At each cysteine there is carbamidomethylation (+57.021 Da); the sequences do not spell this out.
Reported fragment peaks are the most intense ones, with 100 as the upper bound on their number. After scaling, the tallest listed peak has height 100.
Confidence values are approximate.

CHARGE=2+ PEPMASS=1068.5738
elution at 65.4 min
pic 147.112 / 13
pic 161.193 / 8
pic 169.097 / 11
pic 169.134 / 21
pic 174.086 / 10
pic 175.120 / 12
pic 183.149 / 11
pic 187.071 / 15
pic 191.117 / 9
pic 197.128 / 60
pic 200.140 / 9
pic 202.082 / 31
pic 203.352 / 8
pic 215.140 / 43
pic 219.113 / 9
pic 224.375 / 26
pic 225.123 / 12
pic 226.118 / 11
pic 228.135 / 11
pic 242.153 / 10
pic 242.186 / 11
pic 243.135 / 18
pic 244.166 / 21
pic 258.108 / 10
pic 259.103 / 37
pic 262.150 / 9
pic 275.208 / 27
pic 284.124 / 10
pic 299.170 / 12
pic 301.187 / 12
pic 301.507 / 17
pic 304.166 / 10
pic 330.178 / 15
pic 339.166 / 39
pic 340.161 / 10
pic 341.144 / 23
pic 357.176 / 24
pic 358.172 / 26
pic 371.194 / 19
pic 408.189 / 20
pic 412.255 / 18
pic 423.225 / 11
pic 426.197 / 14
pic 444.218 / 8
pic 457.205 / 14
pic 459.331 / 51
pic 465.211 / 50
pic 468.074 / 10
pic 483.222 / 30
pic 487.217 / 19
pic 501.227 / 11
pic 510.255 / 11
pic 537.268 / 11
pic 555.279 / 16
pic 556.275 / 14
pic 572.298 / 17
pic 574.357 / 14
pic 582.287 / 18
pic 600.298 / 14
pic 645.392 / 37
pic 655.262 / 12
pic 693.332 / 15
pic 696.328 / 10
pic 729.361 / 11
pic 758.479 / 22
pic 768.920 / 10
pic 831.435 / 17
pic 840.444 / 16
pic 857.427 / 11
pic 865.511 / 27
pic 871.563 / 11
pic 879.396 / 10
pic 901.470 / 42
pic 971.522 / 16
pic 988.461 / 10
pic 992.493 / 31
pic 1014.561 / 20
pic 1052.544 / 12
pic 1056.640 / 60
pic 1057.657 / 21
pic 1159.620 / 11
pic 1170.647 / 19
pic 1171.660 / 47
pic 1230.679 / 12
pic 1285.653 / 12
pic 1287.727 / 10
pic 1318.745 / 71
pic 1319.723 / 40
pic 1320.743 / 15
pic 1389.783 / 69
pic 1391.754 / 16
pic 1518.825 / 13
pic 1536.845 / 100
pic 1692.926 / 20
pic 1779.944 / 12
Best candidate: EINSGVFAFDGQLLADALKK [99%]
Precursor mass error: +3.2 ppm
Observed mass: 2135.133 Da
Fragment ions:
m/z 1536.85: y(14)+
m/z 1318.75: y(12)+
m/z 1389.78: y(13)+
m/z 1056.64: y(10)+
m/z 459.33: y(4)+
m/z 1171.66: y(11)+
m/z 215.14: a(2)+
m/z 339.17: b(3)-H2O+
m/z 645.39: y(6)+
m/z 259.10: int. NSG
m/z 202.08: int. NS
m/z 483.22: b(5)-H2O+
m/z 275.21: y(2)+
m/z 358.17: int. NSGV
m/z 357.18: b(3)+
m/z 758.48: y(7)+
m/z 1692.93: y(16)+
m/z 371.19: int. LADA
m/z 243.14: b(2)+
m/z 582.29: b(6)-H2O+
m/z 412.26: int. GQLL
m/z 187.07: int. AD
m/z 426.20: b(4)-H2O+
m/z 574.36: y(5)+
m/z 600.30: b(6)+
m/z 1518.83: y(14)-H2O+
m/z 147.11: y(1)+
m/z 225.12: b(2)-H2O+
m/z 1779.94: y(17)+
m/z 299.17: int. GQL
m/z 228.14: int. IN
m/z 501.23: b(5)+
m/z 871.56: y(8)+
m/z 729.36: b(7)-H2O+
m/z 242.19: int. LK
m/z 258.11: int. ADA
m/z 174.09: int. NS-CO
m/z 304.17: int. GVF
m/z 768.92: y(14)++
m/z 191.12: int. FA-CO
m/z 200.14: int. IN-CO
m/z 219.11: int. FA

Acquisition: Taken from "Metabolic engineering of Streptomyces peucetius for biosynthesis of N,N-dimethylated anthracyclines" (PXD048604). The biological source of the sample is Streptomyces peucetius subsp. caesius. The digest was prepared with trypsin. Acquisition details: instrument Q Exactive HF, fragmentation HCD.